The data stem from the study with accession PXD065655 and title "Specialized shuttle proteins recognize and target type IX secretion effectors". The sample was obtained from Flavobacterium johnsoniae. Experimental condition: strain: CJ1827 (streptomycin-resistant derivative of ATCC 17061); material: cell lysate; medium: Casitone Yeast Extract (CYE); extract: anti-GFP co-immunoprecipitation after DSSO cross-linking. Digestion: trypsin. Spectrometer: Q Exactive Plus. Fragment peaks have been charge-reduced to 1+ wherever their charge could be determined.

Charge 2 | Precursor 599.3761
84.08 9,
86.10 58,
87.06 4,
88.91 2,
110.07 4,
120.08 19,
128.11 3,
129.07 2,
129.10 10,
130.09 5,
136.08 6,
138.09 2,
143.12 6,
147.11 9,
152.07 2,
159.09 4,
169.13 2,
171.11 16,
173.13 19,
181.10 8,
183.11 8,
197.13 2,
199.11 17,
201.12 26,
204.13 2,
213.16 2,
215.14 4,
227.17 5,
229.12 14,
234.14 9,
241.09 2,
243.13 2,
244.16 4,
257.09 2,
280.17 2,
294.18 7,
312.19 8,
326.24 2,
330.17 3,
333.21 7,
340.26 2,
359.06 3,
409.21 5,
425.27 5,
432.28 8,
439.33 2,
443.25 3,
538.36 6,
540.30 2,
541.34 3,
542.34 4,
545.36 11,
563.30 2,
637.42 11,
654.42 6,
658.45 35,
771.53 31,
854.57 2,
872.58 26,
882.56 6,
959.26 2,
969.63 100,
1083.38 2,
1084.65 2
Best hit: LDPTILIVVSK, probability 99%
Mass error: -0.3 ppm
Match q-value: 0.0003
Protein match: TLP18.3, Psb32 and MOLO-1 founding protein of phosphatase (SAMN05444388_102212, A0A1M5IRN7)
Position in protein: 104-114
Observed mass: 1196.738 Da
Order not shown by the fragments: none
Interpreted peaks: 969.63 is y9 | 86.10 is immonium L/I | 658.45 is y6 | 771.53 is y7 | 872.58 is y8 | 201.12 is a2 | 199.11 is int PT | 171.11 is int PT-CO | 229.12 is b2 | 545.36 is y5 | 129.10 is y1-H2O | 147.11 is y1 | 234.14 is y2 | 84.08 is immonium K-NH3 | 181.10 is int PT-H2O | 312.19 is int PTI | 432.28 is y4 | 294.18 is int PTI-H2O | 333.21 is y3 | 538.36 is int PTILI | 227.17 is int IL | 130.09 is y1-NH3 | 409.21 is b4-H2O | 425.27 is int PTIL | 215.14 is int TI | 197.13 is int TI-H2O | 340.26 is int ILI | 1084.65 is y10 | 213.16 is int IV | 326.24 is int LIV | 854.57 is y8-H2O | 540.30 is b5 | 439.33 is int ILIV